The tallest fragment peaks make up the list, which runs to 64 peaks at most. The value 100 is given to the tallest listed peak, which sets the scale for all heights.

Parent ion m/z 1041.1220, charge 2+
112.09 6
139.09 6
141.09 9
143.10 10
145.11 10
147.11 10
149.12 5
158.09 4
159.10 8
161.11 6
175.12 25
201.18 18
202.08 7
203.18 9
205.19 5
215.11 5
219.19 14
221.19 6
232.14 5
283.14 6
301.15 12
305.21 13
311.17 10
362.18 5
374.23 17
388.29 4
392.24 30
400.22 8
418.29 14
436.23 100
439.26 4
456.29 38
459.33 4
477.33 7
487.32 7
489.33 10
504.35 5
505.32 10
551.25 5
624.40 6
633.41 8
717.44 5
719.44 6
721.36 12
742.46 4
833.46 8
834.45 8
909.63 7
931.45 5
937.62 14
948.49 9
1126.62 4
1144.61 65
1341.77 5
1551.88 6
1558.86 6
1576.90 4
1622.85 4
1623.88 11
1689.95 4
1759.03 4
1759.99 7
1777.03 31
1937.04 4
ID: [iTRAQ8plex]-SLK[iTRAQ8plex]PVNIGIN[Deamidated]GFGR (secure, 99%)
Mods: an iTRAQ 8-plex tag on the N-terminus, an iTRAQ 8-plex tag on K3 and deamidation on N10
Monoisotopic mass: 2080.2254 Da
Precursor mass error: +1.9 ppm
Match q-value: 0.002
Protein: Triosephosphate isomerase/glyceraldehyde-3-phosphate dehydrogenase (TPI-GapC3, Q9LE93)
Protein positions: 278-291
Fragment assignments:
112.09 6 imm R-NH3
139.09 6 unassigned
141.09 9 unassigned
143.10 10 unassigned
145.11 10 unassigned
147.11 10 unassigned
149.12 5 unassigned
158.09 4 y_1-NH3
159.10 8 unassigned
161.11 6 unassigned
175.12 25 y_1
201.18 18 unassigned
202.08 7 unassigned
203.18 9 unassigned
205.19 5 unassigned
215.11 5 y_2-NH3
219.19 14 unassigned
221.19 6 unassigned
232.14 5 y_2
283.14 6 unassigned
301.15 12 unassigned
305.21 13 unassigned
311.17 10 int(PVN)
362.18 5 y_3-NH3
374.23 17 unassigned
388.29 4 unassigned
392.24 30 b_1
400.22 8 unassigned
418.29 14 unassigned
436.23 100 y_4
439.26 4 unassigned
456.29 38 unassigned
459.33 4 unassigned
477.33 7 a_2
487.32 7 b_2-H2O
489.33 10 unassigned
504.35 5 unassigned
505.32 10 b_2
551.25 5 y_5
624.40 6 unassigned
633.41 8 unassigned
717.44 5 unassigned
719.44 6 unassigned
721.36 12 y_7
742.46 4 unassigned
833.46 8 unassigned
834.45 8 y_8
909.63 7 a_3
931.45 5 y_9-NH3
937.62 14 b_3
948.49 9 y_9
1126.62 4 unassigned
1144.61 65 y_11
1341.77 5 unassigned
1551.88 6 unassigned
1558.86 6 unassigned
1576.90 4 y_12
1622.85 4 unassigned
1623.88 11 unassigned
1689.95 4 unassigned
1759.03 4 unassigned
1759.99 7 unassigned
1777.03 31 unassigned
1937.04 4 unassigned

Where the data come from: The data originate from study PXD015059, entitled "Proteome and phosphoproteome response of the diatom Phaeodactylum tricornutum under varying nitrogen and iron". Origin (species): Phaeodactylum tricornutum. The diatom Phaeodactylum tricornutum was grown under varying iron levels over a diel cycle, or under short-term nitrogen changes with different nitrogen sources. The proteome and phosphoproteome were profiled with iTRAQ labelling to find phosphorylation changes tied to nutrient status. Sample details: material: cells. The proteins had been digested by trypsin. Mass spectrometer: LTQ Orbitrap Velos.